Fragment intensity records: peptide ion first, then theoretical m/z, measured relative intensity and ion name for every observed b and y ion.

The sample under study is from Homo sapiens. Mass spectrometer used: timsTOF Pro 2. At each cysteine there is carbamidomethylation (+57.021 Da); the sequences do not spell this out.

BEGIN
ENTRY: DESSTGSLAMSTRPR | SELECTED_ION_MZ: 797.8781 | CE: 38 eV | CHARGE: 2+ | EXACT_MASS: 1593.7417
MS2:
(818.4301, 5429) "y7"
(931.5142, 7572) "y8"
(1018.5462, 8427) "y9"
(1066.4358, 9999) "b11"
(1075.5677, 7001) "y10"
(1323.5845, 6572) "b13"
END

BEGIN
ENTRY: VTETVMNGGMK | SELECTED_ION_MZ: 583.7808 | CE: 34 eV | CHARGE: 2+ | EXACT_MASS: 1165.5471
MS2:
(335.1747, 4433) "y3"
(392.1962, 9999) "y4"
(431.2137, 4904) "b4"
(506.2391, 9242) "y5"
(530.2820, 6699) "b5"
(637.2796, 6415) "y6"
(736.3480, 9525) "y7"
(837.3958, 6699) "y8"
(966.4383, 4057) "y9"
(1067.4860, 7831) "y10"
END

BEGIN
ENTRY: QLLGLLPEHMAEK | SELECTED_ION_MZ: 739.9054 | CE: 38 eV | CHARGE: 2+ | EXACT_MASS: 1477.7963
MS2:
(478.2330, 6806) "y4"
(525.3395, 3864) "b5"
(615.2919, 9999) "y5"
(638.4236, 4118) "b6"
(744.3345, 6640) "y6"
(841.3873, 6303) "y7"
(954.4713, 4453) "y8"
(1001.5778, 3361) "b9"
(1067.5554, 2856) "y9"
(1124.5769, 2773) "y10"
(1237.6609, 756) "y11"
END

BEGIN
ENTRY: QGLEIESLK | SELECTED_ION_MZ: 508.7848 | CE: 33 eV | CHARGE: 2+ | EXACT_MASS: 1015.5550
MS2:
(299.1714, 5136) "b3"
(347.2289, 8559) "y3"
(476.2715, 5766) "y4"
(541.2980, 4865) "b5"
(589.3555, 3874) "y5"
(718.3981, 6484) "y6"
(870.4567, 9999) "b8"
(888.5037, 5317) "y8"
END